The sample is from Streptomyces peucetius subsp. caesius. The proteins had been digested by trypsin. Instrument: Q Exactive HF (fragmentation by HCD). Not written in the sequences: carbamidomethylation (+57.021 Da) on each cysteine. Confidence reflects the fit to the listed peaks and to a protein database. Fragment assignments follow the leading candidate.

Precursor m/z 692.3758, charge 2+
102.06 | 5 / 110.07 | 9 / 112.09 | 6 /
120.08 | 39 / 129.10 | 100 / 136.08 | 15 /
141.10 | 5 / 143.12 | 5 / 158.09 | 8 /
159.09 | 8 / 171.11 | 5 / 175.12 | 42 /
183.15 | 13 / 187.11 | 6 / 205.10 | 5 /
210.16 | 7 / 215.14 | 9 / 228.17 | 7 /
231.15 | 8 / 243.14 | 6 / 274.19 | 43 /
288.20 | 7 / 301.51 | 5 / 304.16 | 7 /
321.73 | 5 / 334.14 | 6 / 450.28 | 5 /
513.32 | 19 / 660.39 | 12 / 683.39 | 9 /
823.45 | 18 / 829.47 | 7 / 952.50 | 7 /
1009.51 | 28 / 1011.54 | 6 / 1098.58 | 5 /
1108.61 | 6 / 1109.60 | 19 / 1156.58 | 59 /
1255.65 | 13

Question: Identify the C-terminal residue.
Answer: It is arginine (R).

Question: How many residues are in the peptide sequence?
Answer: Peptide length = 12 residues.

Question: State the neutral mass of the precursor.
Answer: First m/z − 1.00728, then × 2: 1382.737 Da.

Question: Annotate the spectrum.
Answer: 175.12 [y1], 274.19 [y2], 513.32 [y5], 660.39 [y6], 823.45 [y7], 952.50 [y8], 1009.51 [y9], 1156.58 [y10], 1255.65 [y11], 228.17 [b2], 158.09 [y1-NH3], 210.16 [b2-H2O], 143.12 [internal AV-CO], 171.11 [internal AV], 205.10 [internal FG], 334.14 [internal FGE], 102.06 [imm. E], 112.09 [imm. R-NH3], 120.08 [imm. F], 136.08 [imm. Y]

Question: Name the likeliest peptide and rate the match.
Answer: KVFGEYFPAAVR
Estimated confidence: confident, 99%
Other possibilities: n/a

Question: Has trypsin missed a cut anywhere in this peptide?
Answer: 1, after K1.

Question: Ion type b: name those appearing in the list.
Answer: b2.

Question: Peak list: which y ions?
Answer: y1, y2, y5, y6, y7, y8, y9, y10 and y11.